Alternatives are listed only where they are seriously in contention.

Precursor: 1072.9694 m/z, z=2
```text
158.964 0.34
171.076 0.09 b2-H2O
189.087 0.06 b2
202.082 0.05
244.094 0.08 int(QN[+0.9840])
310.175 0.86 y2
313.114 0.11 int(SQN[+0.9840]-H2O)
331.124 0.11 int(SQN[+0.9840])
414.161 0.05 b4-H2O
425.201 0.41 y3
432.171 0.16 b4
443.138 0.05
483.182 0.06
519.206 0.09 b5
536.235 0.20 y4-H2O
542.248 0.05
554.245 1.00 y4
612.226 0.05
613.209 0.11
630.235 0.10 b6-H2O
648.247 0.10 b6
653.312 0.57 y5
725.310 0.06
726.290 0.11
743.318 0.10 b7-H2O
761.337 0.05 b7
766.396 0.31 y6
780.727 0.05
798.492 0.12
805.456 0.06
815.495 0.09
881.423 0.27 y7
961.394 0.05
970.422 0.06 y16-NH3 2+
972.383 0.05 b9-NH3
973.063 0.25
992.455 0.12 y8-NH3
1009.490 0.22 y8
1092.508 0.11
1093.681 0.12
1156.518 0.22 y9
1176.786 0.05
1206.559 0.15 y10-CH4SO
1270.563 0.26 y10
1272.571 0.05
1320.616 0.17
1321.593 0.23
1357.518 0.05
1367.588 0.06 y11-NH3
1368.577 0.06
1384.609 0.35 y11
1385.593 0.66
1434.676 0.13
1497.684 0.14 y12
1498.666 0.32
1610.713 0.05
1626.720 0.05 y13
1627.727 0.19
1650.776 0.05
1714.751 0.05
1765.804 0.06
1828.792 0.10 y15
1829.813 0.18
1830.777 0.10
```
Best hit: TSQN[+0.9840]SELNNM[+15.9949]QDLVEDYK (95%)
Modifications: deamidation on N4 and oxidation on M10; Calculated mass: 2143.9216 Da; Intensity explained: 61%; Source protein: Keratin, type II cytoskeletal 2 epidermal (KRT2, P35908); Neutral mass: 2143.924 Da; Order not shown by the fragments: T1-S2, Y17-K18

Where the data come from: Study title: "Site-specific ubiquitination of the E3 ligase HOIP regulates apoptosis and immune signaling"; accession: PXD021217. Organism of origin: Homo sapiens. Sample conditions: strain: HEK293T; material: cells; extract: GST-linear TUBE pulldown, in-gel tryptic digest. Digestion protease: trypsin. The instrument was Q Exactive, and the fragmentation method was HCD.